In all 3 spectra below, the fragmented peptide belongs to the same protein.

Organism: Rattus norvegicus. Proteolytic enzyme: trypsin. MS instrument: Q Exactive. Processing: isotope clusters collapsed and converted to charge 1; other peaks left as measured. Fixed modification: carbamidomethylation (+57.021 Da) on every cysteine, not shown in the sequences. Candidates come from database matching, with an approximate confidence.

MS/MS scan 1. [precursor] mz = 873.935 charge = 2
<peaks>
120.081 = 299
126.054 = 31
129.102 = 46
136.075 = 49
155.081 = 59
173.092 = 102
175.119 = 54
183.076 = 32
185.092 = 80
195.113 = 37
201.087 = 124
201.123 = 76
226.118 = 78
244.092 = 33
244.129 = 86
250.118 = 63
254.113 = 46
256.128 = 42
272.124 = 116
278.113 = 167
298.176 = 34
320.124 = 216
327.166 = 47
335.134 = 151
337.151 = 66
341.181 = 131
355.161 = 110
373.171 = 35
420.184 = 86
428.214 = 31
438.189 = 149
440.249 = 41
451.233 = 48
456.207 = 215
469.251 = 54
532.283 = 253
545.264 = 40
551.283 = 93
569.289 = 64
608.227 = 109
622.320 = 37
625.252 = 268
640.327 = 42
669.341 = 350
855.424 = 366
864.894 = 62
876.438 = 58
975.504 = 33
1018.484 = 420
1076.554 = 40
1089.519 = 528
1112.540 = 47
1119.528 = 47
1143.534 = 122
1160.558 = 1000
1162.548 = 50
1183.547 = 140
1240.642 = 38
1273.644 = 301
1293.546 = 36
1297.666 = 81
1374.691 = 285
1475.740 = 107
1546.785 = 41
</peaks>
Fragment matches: 175.119 [y1 +R], 532.283 [y5], 669.341 [y6 +H], 855.424 [y7 +W], 1018.484 [y8 +Y], 1089.519 [y9 +A], 545.264 [y9^2+], 1160.558 [y10 +A], 1273.644 [y11 +I], 1374.691 [y12 +T], 1475.740 [y13 +T], 1546.785 [y14 +A], 201.087 [b2 +EA], 272.124 [b3 +A], 373.171 [b4 +T], 1143.534 [y10-NH3], 183.076 [b2-H2O], 254.113 [b3-H2O], 355.161 [b4-H2O], 456.207 [b5-H2O], 569.289 [b6-H2O], 640.327 [b7-H2O], 173.092 [a2], 244.129 [a3], 136.075 [immonium Y]
Sequence: EAATTIAAYWHGTQAR
Confidence: very high, 99%

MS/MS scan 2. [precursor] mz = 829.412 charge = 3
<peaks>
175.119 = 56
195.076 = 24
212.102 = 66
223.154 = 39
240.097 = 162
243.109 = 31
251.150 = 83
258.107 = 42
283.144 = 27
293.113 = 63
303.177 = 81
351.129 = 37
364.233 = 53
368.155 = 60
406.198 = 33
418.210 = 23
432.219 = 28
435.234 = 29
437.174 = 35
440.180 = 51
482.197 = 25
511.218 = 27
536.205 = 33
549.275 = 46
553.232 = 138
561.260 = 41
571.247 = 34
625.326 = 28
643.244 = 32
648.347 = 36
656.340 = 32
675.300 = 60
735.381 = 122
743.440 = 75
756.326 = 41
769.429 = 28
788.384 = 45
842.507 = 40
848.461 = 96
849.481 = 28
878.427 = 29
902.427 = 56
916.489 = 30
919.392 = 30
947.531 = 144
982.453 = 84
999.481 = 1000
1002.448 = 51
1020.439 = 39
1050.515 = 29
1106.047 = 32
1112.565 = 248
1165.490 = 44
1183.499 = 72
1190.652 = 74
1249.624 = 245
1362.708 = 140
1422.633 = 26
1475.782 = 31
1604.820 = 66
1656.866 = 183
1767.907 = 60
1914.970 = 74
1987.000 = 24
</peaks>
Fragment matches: 175.119 [y1 +R], 435.234 [y3 +PY], 549.275 [y4 +N], 648.347 [y5 +V], 735.381 [y6 +S], 848.461 [y7 +I], 947.531 [y8 +V], 1190.652 [y11 +GSV], 1112.565 [y19^2+], 643.244 [b5], 756.326 [b6 +I], 919.392 [b7 +Y], 1020.439 [b8 +T], 1183.499 [b9 +Y], 418.210 [y3-NH3], 1165.490 [b9-H2O], 1422.633 [b12-H2O], 406.198 [internal EIY]
Sequence: FDHNEIYTYIGSVVISVNPYR
Confidence: high, 90%
Probably mixed in: EQQNAFYEILHLPNLNEEQR, charge 3, m/z 829.08; its peaks: 258.107 [b2], 303.177 [y2], 432.219 [y3], 561.260 [y4], 571.247 [b5], 675.300 [y5], 788.384 [y6], 902.427 [y7], 999.481 [y8], 1249.624 [y10], 1362.708 [y11], 1767.907 [y14], 1914.970 [y15]

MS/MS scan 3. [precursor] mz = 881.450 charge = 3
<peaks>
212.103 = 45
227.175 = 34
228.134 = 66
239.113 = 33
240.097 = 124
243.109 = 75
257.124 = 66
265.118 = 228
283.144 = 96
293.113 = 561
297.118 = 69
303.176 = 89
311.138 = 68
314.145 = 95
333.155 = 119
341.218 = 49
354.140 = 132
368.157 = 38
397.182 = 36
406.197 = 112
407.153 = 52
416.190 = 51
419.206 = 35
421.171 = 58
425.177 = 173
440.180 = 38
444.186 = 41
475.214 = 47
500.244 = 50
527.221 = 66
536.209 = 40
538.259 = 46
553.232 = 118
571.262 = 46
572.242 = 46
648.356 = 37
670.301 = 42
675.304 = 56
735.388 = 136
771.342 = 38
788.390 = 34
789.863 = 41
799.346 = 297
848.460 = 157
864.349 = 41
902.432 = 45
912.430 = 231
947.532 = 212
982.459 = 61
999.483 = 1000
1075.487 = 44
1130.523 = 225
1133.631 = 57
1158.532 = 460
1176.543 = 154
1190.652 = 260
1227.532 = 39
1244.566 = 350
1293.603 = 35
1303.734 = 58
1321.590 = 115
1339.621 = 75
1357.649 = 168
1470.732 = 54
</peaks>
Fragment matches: 648.356 [y5], 735.388 [y6 +S], 848.460 [y7 +I], 947.532 [y8 +V], 1133.631 [y10 +SV], 1190.652 [y11 +G], 1303.734 [y12 +I], 419.206 [b3 +RFD], 670.301 [b5 +HN], 799.346 [b6 +E], 912.430 [b7 +I], 1075.487 [b8 +Y], 538.259 [b8^2+], 1176.543 [b9 +T], 1339.621 [b10 +Y], 1158.532 [b9-H2O], 1321.590 [b10-H2O], 789.863 [b13-H2O^2+], 406.197 [internal EIY]
Sequence: RFDHNEIYTYIGSVVISVNPYR
Confidence: very high, 99%

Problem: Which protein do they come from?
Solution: Unconventional myosin-Ib (Myo1b, Q05096).

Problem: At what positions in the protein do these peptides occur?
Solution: RFDHNEIYTYIGSVVISVNPYR (38-59), FDHNEIYTYIGSVVISVNPYR (39-59), EAATTIAAYWHGTQAR (781-796).

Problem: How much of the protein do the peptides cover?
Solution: Residues covered: 38; residues in the protein: 1136; coverage: 3%.